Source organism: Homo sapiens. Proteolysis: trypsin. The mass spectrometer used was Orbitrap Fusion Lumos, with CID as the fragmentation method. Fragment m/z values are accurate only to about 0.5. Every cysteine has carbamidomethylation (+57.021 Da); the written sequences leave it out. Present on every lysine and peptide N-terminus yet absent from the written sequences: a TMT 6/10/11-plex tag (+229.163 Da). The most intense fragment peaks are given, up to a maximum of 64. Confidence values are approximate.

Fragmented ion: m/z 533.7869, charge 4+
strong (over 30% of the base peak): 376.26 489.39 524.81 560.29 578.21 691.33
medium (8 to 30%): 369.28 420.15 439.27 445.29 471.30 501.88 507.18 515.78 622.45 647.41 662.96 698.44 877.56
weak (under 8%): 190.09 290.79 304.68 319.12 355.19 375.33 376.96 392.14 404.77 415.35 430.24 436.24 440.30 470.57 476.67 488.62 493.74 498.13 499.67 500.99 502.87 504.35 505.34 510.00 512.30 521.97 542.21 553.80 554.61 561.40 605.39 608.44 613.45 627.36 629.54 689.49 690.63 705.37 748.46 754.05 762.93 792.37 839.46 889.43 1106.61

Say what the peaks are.
  392.14 y3
  505.34 y4
  705.37 y6
  889.43 y8
  445.29 y8^2
  578.21 y10^2
  627.36 y11^2
  662.96 y12^2
  698.44 y13^2
  762.93 y14^2
  471.30 b2
  608.44 b3
  369.28 b4^2
  404.77 b5^2
  1106.61 b8
  553.80 b8^2
  622.45 b9^2

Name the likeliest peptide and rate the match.
LQHEAAVQHPSSIIGCR [99%]

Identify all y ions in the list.
y3, y4, y6, y8, y10, y11, y12, y13 and y14.

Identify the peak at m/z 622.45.
Peak at m/z 622.45, assigned b9^2: the first 9 residues (LQHEAAVQH), charge 2+.